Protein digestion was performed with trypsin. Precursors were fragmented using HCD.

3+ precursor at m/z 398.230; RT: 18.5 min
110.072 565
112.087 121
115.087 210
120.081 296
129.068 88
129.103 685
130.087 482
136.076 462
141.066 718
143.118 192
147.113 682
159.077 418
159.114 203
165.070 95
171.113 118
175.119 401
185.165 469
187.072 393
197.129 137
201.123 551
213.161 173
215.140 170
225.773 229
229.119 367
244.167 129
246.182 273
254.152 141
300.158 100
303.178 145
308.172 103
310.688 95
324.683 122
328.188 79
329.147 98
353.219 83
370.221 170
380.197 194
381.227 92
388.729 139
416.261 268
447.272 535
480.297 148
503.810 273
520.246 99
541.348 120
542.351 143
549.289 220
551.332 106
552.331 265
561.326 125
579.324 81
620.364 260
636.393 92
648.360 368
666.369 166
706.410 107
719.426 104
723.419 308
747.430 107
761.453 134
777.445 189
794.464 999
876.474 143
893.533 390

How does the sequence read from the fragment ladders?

The neutral mass of the precursor (m/z 398.230, 3+) is 1191.668 Da.

y ladder from the C-terminus, baseline water + proton = 19.018:
y1 147.113: +128.095 = K
y2 246.182: +99.069 = V
y4 480.297: +234.115 = possibly A + Y, or F + S, or H + P
y5 636.393: +156.096 = R
y6 723.419: +87.026 = S
y7 794.464: +71.045 = A
y8 893.533: +99.069 = V
Spacing between the final y ion and MH+: 299.14 = a stretch that the mass alone does not identify

b fragments, read from the N-terminus, starting with one proton (1.007):
b? 187.072: +186.065 = possibly W, or A + D, or E + G
b? 300.158: +113.086 = L/I

The steps fix <gap 186.065>LVASR<gap 234.115>VK, where a mass stands for residues that they leave open. Mass does not tell L from I, so L stands for either.

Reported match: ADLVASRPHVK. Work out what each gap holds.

- AD: calculated 186.064, observed 186.065
- PH: calculated 234.112, observed 234.115
Peptide mass: 1191.672 Da (calculated).

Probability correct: 99%
Assigned peaks: 147.113 -> y1; 246.182 -> y2; 480.297 -> y4; 636.393 -> y5; 723.419 -> y6; 794.464 -> y7; 893.533 -> y8; 447.272 -> y8++; 503.810 -> y9++; 561.326 -> y10++; 187.072 -> b2; 300.158 -> b3; 129.103 -> y1-H2O; 130.087 -> y1-NH3; 706.410 -> y6-NH3; 777.445 -> y7-NH3; 388.729 -> y7-H2O++; 159.077 -> a2; 328.188 -> internal-DLV; 110.072 -> imm. H; 112.087 -> imm. R-NH3